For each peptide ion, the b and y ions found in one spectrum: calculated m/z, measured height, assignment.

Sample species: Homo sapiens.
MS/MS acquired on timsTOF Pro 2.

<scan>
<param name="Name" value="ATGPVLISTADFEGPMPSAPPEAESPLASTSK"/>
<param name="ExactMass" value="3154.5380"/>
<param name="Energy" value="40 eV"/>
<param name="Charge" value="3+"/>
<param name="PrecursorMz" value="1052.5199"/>
<mz>422.225 539.319 652.403 657.333 692.851 703.398 739.435 784.894 790.430 911.520 919.473 927.451 990.510 1026.547 1173.615 1216.606 1252.578 1313.658 1568.780</mz>
<intensity>0.64 1.00 0.56 0.69 0.29 0.50 0.51 0.63 0.23 0.29 0.47 0.67 0.44 0.36 0.10 0.45 0.41 0.25 0.43</intensity>
<ion>"y4" "b6" "b7" "y13++" "y14++" "y7" "b8" "y16++" "y8" "b10" "y9" "y19++" "y10" "b11" "b12" "y12" "y25++" "y13" "y16"</ion>
</scan>

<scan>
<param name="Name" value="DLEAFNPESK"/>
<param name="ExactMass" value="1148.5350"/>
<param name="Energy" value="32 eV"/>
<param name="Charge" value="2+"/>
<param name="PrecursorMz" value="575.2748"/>
<mz>229.118 234.145 358.161 429.198 460.240 574.283 576.266 721.352 792.389 921.431 1034.515</mz>
<intensity>0.54 0.30 0.35 0.23 0.65 1.00 0.27 0.28 0.63 0.53 0.32</intensity>
<ion>"b2" "y2" "b3" "b4" "y4" "y5" "b5" "y6" "y7" "y8" "y9"</ion>
</scan>

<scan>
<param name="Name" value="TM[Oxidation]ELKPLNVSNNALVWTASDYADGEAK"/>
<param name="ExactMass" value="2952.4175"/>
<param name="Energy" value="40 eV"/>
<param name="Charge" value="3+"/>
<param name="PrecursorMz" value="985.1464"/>
<mz>404.214 491.217 519.241 565.300 590.278 619.312 679.343 706.820 714.861 753.341 771.403 820.937 868.368 913.977 943.492 955.400 964.501 1000.019 1026.438 1101.049 1119.537 1127.485 1275.613 1313.564 1412.633 1640.868</mz>
<intensity>0.51 0.12 0.63 0.50 0.32 1.00 0.69 0.42 0.65 0.49 0.52 0.55 0.43 0.49 0.42 0.32 0.32 0.40 0.45 0.50 0.42 0.45 0.41 0.29 0.15 0.24</intensity>
<ion>"y4" "b4" "y5" "b10++" "y6" "b5" "b12++" "y13++" "b13++" "y7" "b14++" "b15++" "y8" "b16++" "b8" "y9" "b17++" "b18++" "y10" "b20++" "y21++" "y11" "b23++" "y12" "y13" "b15"</ion>
</scan>